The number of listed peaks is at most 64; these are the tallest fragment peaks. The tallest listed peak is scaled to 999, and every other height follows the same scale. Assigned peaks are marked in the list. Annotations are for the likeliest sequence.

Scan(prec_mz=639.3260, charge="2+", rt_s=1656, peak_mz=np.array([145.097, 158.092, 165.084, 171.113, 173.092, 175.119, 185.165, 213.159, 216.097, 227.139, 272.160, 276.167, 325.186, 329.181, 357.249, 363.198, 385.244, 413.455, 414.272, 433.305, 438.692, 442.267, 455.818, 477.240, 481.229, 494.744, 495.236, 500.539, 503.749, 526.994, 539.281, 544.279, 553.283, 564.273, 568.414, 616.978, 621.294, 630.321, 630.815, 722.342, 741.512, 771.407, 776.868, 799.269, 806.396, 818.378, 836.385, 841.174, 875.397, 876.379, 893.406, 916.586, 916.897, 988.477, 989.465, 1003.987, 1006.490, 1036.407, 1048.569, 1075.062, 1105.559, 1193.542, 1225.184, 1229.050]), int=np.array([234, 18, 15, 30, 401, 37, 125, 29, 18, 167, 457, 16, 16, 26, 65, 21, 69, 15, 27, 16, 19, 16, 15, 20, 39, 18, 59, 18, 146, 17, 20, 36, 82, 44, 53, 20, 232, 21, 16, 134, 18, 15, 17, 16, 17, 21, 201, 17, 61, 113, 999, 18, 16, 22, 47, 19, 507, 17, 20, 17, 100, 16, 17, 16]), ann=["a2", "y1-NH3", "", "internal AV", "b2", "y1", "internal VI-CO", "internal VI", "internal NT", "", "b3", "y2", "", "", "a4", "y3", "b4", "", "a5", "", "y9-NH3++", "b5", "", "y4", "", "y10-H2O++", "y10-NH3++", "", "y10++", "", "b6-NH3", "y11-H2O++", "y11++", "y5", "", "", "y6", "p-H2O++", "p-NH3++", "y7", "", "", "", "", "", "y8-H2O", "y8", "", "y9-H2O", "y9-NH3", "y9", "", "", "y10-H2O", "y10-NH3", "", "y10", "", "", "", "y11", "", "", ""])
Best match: TAVIGNTGSNSTR (99%)
Mods: none
Elemental formula: C50H88N18O21
Precursor mass error: +0.2 ppm
Share of listed intensity explained: 87%
Bonds covered: 11 of 12
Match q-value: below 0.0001
Measured neutral mass: 1276.637 Da
Order not fixed by the main ion series: T1-A2

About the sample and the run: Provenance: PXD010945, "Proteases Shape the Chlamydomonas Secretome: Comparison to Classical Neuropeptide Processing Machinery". The sample is from Chlamydomonas reinhardtii. Experimental condition: material: soluble secretome of mating gametes; extract: SDS-PAGE gel slice, tryptic digest. Proteolytic enzyme: trypsin. Acquired on Orbitrap Fusion.